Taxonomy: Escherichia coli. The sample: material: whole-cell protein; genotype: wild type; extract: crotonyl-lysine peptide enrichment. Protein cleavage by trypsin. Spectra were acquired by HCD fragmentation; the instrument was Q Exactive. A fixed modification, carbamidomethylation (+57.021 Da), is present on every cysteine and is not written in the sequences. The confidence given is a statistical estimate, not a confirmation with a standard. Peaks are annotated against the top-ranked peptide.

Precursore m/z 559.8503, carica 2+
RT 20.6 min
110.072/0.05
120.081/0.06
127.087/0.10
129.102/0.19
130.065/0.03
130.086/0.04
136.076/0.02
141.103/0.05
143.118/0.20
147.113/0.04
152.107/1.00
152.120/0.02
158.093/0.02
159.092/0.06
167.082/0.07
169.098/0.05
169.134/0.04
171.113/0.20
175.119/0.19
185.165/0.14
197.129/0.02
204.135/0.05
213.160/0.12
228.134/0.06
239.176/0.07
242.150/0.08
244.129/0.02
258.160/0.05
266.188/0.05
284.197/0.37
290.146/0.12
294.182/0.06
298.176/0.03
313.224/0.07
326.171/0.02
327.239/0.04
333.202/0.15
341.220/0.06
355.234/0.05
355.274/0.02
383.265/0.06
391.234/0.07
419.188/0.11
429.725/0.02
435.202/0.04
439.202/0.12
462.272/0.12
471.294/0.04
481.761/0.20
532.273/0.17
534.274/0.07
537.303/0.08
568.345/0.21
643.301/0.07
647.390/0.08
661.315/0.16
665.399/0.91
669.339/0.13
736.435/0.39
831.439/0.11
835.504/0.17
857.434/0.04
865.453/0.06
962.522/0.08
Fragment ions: y1-H2O at 129.102; y1-NH3 at 130.086; a2 at 143.118; y1 at 147.113; b2 at 171.113; y2 at 204.135; b3-H2O at 266.188; b3 at 284.197; y6^2 at 333.202; a4 at 355.274; b4 at 383.265; internal PPK[Crotonyl] at 391.234; internal APPK[Crotonyl] at 462.272; y4 at 471.294; y5 at 568.345; y6 at 665.399; y7 at 736.435; y8 at 835.504
Best candidate: GLIVAPPK[Crotonyl]AGK
Posterior probability: 99%
Mods: crotonylation on K8
Formula: C53H91N13O13
Theoretical neutral mass: 1117.6859 Da
Intensity explained: 43%
Backbone bonds with an ion: 8 of 10
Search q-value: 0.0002
Protein: Transcription termination factor Rho (rho, P0AG32)
Organism: Escherichia coli
Measured neutral mass: 1117.686 Da